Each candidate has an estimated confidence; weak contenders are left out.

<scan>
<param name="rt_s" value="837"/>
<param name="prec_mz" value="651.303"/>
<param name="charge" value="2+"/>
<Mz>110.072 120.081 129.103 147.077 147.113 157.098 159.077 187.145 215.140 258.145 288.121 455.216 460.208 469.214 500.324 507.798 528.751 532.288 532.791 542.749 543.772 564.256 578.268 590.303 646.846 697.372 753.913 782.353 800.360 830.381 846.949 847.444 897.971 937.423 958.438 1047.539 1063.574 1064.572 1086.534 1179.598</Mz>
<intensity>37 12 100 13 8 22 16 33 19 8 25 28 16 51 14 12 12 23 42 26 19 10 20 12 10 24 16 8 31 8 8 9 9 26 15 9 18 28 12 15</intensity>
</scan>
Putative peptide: SREYYTHFAQ (confidence 60%)
Precursor neutral mass: 1300.591 Da
Marked peaks: 110.07 imm. H; 120.08 imm. F; 147.08 y_1; 460.21 b_7-H2O 2+; 469.21 b_7 2+; 542.75 b_8 2+; 578.27 b_9 2+; 782.35 b_6-H2O; 800.36 b_6; 937.42 b_7

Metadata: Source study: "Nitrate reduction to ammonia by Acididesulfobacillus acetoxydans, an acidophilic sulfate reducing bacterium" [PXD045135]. Species: Acididesulfobacillus acetoxydans. Sample conditions: strain: DSM 29876; material: cells; medium: anoxic basal medium with glycerol and yeast extract; time: mid-exponential phase; treatment: nitrate as electron acceptor (20 mM nitrate). The peptides result from digestion with trypsin. The measurements used Orbitrap Exploris 480 as the mass spectrometer and HCD for fragmentation.